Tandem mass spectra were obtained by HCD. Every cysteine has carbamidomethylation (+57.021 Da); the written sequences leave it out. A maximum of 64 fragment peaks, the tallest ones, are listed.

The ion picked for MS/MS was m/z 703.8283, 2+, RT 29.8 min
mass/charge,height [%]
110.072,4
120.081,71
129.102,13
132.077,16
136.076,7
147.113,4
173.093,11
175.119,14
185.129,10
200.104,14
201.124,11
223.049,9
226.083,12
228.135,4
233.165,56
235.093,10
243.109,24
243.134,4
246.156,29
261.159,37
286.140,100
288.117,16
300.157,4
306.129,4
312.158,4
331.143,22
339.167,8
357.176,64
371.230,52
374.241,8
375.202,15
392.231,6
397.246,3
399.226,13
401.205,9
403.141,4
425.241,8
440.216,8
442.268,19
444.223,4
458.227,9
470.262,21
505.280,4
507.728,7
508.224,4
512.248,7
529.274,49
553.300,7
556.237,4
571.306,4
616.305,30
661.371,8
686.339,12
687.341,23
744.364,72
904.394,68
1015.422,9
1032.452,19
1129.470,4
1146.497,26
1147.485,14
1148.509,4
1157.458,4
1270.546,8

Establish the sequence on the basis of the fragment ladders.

For precursor m/z 703.8283 and charge 2+: neutral mass 1405.642 Da.

y series, read from the C-terminus, starting from water plus a proton (19.018):
y1 175.119: +156.101 = R
y2 246.156: +71.037 = A
y 529.274: +283.118 = a mass that would fit P + W
y 616.305: +87.031 = S
y 687.341: +71.036 = A
y 744.364: +57.023 = G
y 904.394: +160.030 = C(+57.02)
y 1146.497: +242.103 = a mass that would fit N + Q
Going from the last y ion to the whole peptide (MH+): 260.15 = a mass that would fit F + L/I

b series (read from the N-terminus; start 1.007, a proton):
b2 261.159: +260.152 = a mass that would fit F + L/I
b3 375.202: +114.043 = N
b 1032.452: +657.250 = residues not identified by this step
Gap from the last b ion to MH+ - H2O: 356.19 = residues not identified by this step

The complement of y 904.394 lies 128.06 from b 375.202: Q
The complement of y 529.274 lies 154.07 from b 1032.452: a mass that would fit G + P
The complement of y 246.156 lies 129.05 from b 1032.452: E

Reading, N- to C-terminus: {260.152}NQCGAS{154.07}EAR (unresolved stretches are given as masses).

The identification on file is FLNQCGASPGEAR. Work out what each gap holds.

260.152 Da is FL, whose residues add up to 260.152.
154.07 Da is PG, whose residues add up to 154.074.
Total: 1405.641 Da calculated, 1405.642 Da from the precursor.

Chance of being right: 99%
Peaks accounted for: 175.12: y1 +R | 246.16: y2 +A | 529.27: y5 +PGE | 616.31: y6 +S | 687.34: y7 +A | 744.36: y8 +G | 904.39: y9 +C | 1146.50: y11 +NQ | 261.16: b2 +FL | 375.20: b3 +N | 1032.45: b10 | 512.25: y5-NH3 | 507.73: y10-H2O^2 | 1129.47: y11-NH3 | 1015.42: b10-NH3 | 233.17: a2 | 228.14: internal LN | 243.11: internal NQ | 403.14: internal NQC | 120.08: F immonium